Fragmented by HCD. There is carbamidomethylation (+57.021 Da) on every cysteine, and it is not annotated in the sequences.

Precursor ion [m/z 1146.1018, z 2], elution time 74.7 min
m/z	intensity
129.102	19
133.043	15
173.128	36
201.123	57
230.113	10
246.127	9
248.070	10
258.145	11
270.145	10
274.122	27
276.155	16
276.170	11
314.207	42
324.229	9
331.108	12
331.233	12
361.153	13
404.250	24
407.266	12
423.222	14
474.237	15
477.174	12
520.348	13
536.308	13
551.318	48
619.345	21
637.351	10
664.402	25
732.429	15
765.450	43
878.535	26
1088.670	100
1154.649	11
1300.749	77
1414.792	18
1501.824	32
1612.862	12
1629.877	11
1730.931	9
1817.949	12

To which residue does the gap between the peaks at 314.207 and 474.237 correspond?
Observed difference: 160.030. Matching residue: cysteine (C) with carbamidomethylation. Residue mass: 160.031.

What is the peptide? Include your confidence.
SILCSTQSNPDPILTIFKEK
Confidence in the match: 99%
Also possible: nothing close

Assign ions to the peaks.
276.16	y2
404.25	y3
551.32	y4
664.40	y5
765.45	y6
878.54	y7
1088.67	y9
1300.75	y11
1414.79	y12
1501.82	y13
1629.88	y14
1730.93	y15
1817.95	y16
201.12	b2
314.21	b3
474.24	b4
129.10	y1-H2O
258.15	y2-H2O
1612.86	y14-NH3
173.13	a2
230.11	internal TQ
246.13	internal LC-CO
248.07	internal CS
274.12	internal LC
276.17	internal FK
324.23	internal PIL
361.15	internal LCS
423.22	internal PDPI
477.17	internal CSTQ
536.31	internal PDPIL
637.35	internal PDPILT
133.04	C(cam) immonium

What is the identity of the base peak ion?
The ion y9 accounts for m/z 1088.670: the last 9 residues (PILTIFKEK), charge 1+.